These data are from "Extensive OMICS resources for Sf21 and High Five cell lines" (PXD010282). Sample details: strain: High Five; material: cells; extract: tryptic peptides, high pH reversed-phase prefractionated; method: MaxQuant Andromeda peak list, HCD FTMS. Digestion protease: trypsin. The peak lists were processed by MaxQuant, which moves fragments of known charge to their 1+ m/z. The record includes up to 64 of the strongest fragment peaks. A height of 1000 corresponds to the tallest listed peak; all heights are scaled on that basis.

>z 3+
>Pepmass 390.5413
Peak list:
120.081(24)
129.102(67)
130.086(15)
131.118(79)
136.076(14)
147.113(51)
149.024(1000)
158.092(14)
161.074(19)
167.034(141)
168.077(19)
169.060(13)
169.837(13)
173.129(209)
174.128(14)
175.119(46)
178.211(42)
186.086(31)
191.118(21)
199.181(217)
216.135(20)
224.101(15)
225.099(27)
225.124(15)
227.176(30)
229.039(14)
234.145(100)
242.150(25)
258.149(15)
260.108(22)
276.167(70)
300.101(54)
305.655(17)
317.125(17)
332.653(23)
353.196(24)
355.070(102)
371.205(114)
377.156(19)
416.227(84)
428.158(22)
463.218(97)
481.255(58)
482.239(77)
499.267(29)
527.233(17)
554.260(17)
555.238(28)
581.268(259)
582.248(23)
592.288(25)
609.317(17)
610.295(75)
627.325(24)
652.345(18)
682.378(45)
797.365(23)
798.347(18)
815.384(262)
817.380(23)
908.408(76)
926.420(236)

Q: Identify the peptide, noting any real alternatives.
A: ILQGMQQHSK [secure]

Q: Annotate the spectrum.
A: y1 = 147.11; y2 = 234.15; y3 = 371.21; y4 = 499.27; y5 = 627.33; y7 = 815.38; b2 = 227.18; y1-H2O = 129.10; y1-NH3 = 130.09; y2-H2O = 216.14; y3-H2O = 353.20; y4-H2O = 481.26; y4-NH3 = 482.24; y5-H2O = 609.32; y5-NH3 = 610.30; y5-NH3 2+ = 305.66; y8-NH3 = 926.42; y8-H2O 2+ = 463.22; a2 = 199.18

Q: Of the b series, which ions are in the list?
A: b2.

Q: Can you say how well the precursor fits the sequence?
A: The calculated value is m/z 390.5414, and the resulting error is -0.2 ppm.